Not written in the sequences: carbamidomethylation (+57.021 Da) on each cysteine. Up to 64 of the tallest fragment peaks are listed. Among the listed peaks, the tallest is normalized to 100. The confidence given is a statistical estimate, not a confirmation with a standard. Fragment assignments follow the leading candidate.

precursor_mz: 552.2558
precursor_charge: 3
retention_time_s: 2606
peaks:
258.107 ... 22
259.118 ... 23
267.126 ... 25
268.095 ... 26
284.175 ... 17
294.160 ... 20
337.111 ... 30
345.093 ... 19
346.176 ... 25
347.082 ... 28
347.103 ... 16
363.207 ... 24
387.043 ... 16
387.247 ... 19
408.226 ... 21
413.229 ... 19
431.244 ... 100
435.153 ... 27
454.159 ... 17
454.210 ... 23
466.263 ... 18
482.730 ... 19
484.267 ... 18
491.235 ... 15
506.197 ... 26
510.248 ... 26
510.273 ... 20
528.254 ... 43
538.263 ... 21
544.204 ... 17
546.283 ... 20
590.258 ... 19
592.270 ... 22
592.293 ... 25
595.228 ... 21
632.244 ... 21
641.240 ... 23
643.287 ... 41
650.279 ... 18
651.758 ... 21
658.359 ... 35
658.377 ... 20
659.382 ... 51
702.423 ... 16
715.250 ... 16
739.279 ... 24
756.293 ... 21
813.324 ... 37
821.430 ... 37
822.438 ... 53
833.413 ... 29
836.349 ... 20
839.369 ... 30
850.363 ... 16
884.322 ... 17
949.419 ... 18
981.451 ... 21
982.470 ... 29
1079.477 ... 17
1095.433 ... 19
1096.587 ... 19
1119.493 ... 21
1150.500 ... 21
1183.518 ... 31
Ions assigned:
| m/z | ion |
|---|---|
| 258.107 | int AAD |
| 284.175 | y2+ |
| 413.229 | y3-H2O+ |
| 431.244 | y3+ |
| 482.730 | y7-NH3++ |
| 491.235 | y7++ |
| 528.254 | y4-NH3+ |
| 538.263 | int YLNF |
| 592.270 | y9++ |
| 658.359 | y5+ |
| 821.430 | y6+ |
| 981.451 | y7+ |
| 1079.477 | y8-NH3+ |
| 1183.518 | y9+ |
Peptide call: IAADTSDCYLNFHK (90%)
Molecular formula: C72H107N19O24S | Precursor mass error: -0.1 ppm | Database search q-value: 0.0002 | Stretches of unproven order: I1-T5, S6-D7, L10-N11, H13-K14

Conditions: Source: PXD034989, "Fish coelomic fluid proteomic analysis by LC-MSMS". Cleaved with trypsin. Instrument = timsTOF Pro.